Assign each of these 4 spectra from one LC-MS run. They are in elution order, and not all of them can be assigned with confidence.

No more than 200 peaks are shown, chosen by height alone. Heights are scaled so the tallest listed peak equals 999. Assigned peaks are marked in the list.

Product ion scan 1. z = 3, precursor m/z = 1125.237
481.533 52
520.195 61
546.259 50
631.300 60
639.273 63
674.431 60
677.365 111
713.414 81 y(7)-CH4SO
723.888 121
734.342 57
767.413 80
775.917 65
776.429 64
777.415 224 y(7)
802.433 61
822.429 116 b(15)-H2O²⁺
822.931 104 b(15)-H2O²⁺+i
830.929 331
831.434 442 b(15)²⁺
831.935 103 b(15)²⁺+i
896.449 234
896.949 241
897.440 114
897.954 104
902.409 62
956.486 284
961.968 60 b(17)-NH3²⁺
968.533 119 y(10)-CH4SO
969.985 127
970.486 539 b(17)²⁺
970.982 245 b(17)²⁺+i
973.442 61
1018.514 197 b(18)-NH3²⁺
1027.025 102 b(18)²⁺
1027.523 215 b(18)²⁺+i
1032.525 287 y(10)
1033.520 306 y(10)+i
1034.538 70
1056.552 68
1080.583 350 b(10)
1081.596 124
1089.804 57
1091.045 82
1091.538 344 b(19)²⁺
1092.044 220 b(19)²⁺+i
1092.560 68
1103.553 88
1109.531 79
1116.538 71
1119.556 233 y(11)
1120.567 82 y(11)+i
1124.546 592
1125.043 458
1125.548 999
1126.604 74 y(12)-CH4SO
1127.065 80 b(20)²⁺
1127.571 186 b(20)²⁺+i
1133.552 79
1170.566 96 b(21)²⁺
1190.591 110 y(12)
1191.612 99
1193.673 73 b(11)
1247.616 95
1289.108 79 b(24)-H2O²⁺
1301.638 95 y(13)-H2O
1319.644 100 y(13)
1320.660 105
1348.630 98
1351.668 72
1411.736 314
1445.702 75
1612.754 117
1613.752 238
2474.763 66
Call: TVVLGIRPEDIHDSQ(+0.98)MFIEASPSAPM(+15.99)TSVVK selected as M+2
Confidence in the match: about even
Also possible: TVVLGIRPEDIHDSQMFIEASPSAPM(+15.99)TSVVK selected as M+3 [less likely]
Neutral mass: 3372.689 Da (M+2 peak)

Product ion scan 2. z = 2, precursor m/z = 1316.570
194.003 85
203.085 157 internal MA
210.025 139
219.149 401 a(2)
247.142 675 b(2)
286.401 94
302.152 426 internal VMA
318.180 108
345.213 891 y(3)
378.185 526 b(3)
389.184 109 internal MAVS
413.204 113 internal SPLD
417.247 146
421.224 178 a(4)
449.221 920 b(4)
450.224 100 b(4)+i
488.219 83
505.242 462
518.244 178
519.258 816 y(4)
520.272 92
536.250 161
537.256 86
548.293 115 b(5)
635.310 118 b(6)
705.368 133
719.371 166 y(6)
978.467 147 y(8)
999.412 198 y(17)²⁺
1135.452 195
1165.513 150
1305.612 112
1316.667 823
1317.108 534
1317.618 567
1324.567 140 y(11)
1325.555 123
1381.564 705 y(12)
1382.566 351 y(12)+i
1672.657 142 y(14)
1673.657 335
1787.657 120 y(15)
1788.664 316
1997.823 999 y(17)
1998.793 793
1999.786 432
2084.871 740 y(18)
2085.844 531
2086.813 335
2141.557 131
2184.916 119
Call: FVMAVSPLDC(+57.02)MGC(+57.02)GEC(+57.02)VTVC(+71.04)PTK
Confidence in the match: more likely than not
Also possible: none close
Neutral mass: 2631.125 Da

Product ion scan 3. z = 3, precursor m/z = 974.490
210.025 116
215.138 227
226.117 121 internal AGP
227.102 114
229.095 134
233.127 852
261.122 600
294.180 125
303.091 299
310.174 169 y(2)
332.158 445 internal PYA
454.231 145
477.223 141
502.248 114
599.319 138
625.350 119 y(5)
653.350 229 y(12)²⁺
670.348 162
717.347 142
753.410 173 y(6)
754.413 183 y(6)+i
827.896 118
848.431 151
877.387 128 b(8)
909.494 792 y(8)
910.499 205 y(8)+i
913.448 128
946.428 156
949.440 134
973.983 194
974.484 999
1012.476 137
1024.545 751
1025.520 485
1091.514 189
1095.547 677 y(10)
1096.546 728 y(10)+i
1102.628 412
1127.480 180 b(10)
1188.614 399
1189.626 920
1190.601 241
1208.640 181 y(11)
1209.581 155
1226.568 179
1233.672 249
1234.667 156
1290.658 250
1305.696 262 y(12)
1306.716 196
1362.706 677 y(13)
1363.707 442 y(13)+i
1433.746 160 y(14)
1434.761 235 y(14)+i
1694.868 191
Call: LSFEEGVDSYVPYAGPLADGVQTTLYK selected as M+2
Confidence in the match: almost certain
Also possible: none close
Modifications: none | Calculated mass: 2918.4226 Da | Neutral mass: 2920.448 Da (M+2 peak)

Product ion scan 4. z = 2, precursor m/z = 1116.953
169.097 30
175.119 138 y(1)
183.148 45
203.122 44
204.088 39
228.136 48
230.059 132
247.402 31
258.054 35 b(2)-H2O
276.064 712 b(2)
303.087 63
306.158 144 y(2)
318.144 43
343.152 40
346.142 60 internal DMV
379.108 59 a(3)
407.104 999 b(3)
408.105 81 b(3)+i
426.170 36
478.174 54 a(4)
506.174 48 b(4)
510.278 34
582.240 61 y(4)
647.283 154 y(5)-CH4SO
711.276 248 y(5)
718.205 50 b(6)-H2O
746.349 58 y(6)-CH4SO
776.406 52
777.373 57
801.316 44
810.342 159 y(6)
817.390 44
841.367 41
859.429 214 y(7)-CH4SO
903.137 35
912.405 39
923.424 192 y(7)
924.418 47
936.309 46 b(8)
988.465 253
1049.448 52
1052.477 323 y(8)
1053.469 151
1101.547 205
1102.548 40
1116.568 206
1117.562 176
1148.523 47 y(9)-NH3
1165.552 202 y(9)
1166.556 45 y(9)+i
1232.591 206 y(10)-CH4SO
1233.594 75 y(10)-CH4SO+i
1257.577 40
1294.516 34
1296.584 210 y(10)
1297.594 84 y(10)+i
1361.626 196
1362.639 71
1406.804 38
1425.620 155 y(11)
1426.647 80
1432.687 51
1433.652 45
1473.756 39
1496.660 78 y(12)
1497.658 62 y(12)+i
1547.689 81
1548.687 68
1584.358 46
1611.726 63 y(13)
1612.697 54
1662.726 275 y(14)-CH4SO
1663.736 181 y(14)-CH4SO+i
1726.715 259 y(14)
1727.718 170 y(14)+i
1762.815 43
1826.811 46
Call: C(+57.02)DMVDDAEMLELVEM(+15.99)EMR selected as M+1
Confidence in the match: highly likely
Also possible: C(+57.02)DMVDDAEMLELVEMEM(+15.99)R selected as M+1 [less likely]
Modifications: carbamidomethylation on C1 and oxidation on M15 | Calculated mass: 2230.8925 Da | Neutral mass: 2231.891 Da (M+1 peak)

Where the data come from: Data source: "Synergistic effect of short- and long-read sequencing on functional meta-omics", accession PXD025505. Experimental condition: organism: human gut metagenome; material: feces; clinical group: healthy; extract: protein fraction from sequential DNA/RNA/protein extraction, in-gel tryptic digest. Proteolysis was carried out with trypsin. Mass spectrometer used: Q Exactive HF.